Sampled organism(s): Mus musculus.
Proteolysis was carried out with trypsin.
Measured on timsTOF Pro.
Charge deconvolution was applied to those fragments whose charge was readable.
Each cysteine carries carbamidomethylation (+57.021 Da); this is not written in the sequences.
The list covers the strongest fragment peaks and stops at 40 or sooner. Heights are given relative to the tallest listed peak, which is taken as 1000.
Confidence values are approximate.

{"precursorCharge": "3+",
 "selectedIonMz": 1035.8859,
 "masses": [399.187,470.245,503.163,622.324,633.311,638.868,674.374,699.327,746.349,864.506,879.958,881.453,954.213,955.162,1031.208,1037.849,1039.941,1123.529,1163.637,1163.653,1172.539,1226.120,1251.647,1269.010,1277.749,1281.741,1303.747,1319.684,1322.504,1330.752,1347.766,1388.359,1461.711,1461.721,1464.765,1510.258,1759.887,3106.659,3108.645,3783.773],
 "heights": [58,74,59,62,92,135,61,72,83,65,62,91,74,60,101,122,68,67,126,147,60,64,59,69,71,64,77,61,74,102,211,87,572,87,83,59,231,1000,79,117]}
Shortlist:
* LTSILQHAVEALAPSLPLQEDFVYHWK: 0.90
Modified residues: none
Formula: C146H221N35O40
Theoretical neutral mass: 3104.6335 Da
Error: +0.8 ppm
Intensity explained: 22%
Cleavages seen: 8 of 26
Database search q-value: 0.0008
Protein: FHF complex subunit HOOK interacting protein 2A (Fhip2a, Q8CDM8)
Residues: 5-31
Fragment assignments: {"b13": 1347.766, "b12 2+": 638.868, "b11": 1163.637, "b13-NH3": 1330.752, "y4": 633.311, "y11": 1461.721, "y3": 470.245, "y8": 1123.529, "b8": 864.506, "y14 2+": 879.958, "b13 2+": 674.374}